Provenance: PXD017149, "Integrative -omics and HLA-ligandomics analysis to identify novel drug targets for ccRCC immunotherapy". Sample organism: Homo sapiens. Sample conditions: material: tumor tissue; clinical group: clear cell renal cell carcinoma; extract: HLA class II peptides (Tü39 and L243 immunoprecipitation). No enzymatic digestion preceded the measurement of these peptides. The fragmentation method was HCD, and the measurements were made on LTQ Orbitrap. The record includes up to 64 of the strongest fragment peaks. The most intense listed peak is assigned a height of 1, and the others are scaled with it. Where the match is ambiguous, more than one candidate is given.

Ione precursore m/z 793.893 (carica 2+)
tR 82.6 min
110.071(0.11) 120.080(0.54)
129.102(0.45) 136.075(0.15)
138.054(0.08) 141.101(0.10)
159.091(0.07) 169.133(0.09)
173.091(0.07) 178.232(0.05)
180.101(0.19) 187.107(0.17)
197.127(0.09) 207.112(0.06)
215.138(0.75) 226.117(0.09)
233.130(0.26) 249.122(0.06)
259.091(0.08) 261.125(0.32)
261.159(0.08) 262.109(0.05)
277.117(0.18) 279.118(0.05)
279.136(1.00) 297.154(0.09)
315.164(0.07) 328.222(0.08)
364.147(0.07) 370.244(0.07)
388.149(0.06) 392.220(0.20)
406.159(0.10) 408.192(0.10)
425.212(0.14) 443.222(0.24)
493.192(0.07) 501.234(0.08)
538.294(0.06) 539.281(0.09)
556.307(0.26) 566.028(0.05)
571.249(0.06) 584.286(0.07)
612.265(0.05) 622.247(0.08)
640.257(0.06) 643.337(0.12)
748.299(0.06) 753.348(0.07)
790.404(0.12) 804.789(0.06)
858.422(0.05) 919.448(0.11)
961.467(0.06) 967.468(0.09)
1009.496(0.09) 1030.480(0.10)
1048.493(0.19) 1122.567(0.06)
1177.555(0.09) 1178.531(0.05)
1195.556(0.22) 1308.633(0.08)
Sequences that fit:
1. ADKQLSFEEFIM(+15.99)L (confident)
Elemental formula: C72H111N15O23S
Bond coverage: 9 of 12
Observed mass: 1585.771 Da
Order not fixed by the main ion series: A1-K3, M12-L13
Ions assigned:
110.071(0.11) [?] 120.080(0.54) [imm. F]
129.102(0.45) [?] 136.075(0.15) [?]
138.054(0.08) [?] 141.101(0.10) [?]
159.091(0.07) [?] 169.133(0.09) [?]
173.091(0.07) [?] 178.232(0.05) [?]
180.101(0.19) [?] 187.107(0.17) [?]
197.127(0.09) [?] 207.112(0.06) [?]
215.138(0.75) [y2-64] 226.117(0.09) [?]
233.130(0.26) [?] 249.122(0.06) [internal-FE-28]
259.091(0.08) [internal-EE] 261.125(0.32) [y2-18]
261.159(0.08) [internal-FI] 262.109(0.05) [?]
277.117(0.18) [internal-FE] 279.118(0.05) [?]
279.136(1.00) [y2] 297.154(0.09) [b3-18]
315.164(0.07) [b3] 328.222(0.08) [y3-64]
364.147(0.07) [internal-SFE] 370.244(0.07) [internal-KQL]
388.149(0.06) [internal-FEE-18] 392.220(0.20) [y3]
406.159(0.10) [internal-FEE] 408.192(0.10) [internal-FIM(+15.99)]
425.212(0.14) [b4-18] 443.222(0.24) [b4]
493.192(0.07) [internal-SFEE] 501.234(0.08) [?]
538.294(0.06) [b5-18] 539.281(0.09) [y4]
556.307(0.26) [b5] 566.028(0.05) [?]
571.249(0.06) [?] 584.286(0.07) [?]
612.265(0.05) [?] 622.247(0.08) [?]
640.257(0.06) [?] 643.337(0.12) [b6]
748.299(0.06) [?] 753.348(0.07) [?]
790.404(0.12) [b7] 804.789(0.06) [?]
858.422(0.05) [?] 919.448(0.11) [b8]
961.467(0.06) [?] 967.468(0.09) [y8-64]
1009.496(0.09) [?] 1030.480(0.10) [b9-18]
1048.493(0.19) [b9] 1122.567(0.06) [?]
1177.555(0.09) [b10-18] 1178.531(0.05) [b10-17]
1195.556(0.22) [b10] 1308.633(0.08) [b11]